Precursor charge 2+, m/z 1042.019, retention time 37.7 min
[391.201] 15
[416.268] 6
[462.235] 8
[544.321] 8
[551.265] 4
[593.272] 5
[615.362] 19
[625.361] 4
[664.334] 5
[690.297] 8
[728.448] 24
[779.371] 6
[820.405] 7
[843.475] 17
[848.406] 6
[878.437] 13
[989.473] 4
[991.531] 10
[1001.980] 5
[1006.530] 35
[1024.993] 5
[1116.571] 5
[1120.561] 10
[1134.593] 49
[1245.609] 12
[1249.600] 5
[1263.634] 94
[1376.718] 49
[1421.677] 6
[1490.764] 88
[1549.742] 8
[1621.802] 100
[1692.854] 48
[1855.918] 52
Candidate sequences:
1) VQYAMNLEQYDIAQQLR	99%
Formula: C91H143N25O29S
Share of listed intensity explained: 88%
Cleavages seen: 13 of 16
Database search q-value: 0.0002
Order not fixed by the main ion series: V1-Q2, Q15-R17
Annotation: y13 (1621.802); y10 (1263.634); y12 (1490.764); y15 (1855.918); y9 (1134.593); y11 (1376.718); y14 (1692.854); y8 (1006.530); y6 (728.448); y5 (615.362); y7 (843.475); b3 (391.201); y10-H2O (1245.609); b6-NH3 (690.297); b4 (462.235); y4 (544.321); b7 (820.405); y3 (416.268); b5 (593.272); y9-H2O (1116.571)

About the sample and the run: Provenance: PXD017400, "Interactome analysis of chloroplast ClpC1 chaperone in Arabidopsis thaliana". Taxon: Arabidopsis thaliana. Sample conditions: material: rosette leaf, StrepTactin affinity eluate. Digestion: trypsin. What were the spectra measured on? Q Exactive.